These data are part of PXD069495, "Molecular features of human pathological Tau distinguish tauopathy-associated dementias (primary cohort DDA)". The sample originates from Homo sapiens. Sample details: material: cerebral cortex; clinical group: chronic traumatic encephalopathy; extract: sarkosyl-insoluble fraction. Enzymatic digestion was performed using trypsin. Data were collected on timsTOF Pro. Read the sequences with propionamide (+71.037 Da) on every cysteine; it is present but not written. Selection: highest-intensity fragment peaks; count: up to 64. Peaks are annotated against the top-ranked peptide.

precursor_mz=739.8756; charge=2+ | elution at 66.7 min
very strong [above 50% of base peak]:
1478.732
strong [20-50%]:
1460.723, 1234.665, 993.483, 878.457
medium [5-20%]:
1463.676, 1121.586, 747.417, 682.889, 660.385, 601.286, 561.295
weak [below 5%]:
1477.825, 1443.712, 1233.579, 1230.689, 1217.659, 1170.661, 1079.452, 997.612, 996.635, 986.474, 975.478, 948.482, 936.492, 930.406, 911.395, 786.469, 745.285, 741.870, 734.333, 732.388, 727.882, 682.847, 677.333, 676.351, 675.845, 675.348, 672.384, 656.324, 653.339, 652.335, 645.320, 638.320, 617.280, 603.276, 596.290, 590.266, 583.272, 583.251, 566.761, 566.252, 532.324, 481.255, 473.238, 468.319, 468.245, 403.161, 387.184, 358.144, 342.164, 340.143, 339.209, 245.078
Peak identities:
b2	245.08
b4-H2O	468.25
y4	532.32
y9^2+	561.30
b5-H2O	583.27
b5	601.29
y5	660.39
y11^2+	675.35
y11^2+ 13C	675.85
y6	747.42
y7	878.46
y8-H2O	975.48
y8	993.48
y9	1121.59
y10	1234.67
precursor	1478.73
Candidates, best first:
1. EDLKDMSQMILR, 0.99
Formula: C61H107N17O21S2
Monoisotopic mass: 1477.7269 Da
Precursor mass error: +6.6 ppm
From protein: Protein-arginine deiminase type-2 (PADI2, Q9Y2J8)
Species: Homo sapiens
Measured neutral mass: 1477.737 Da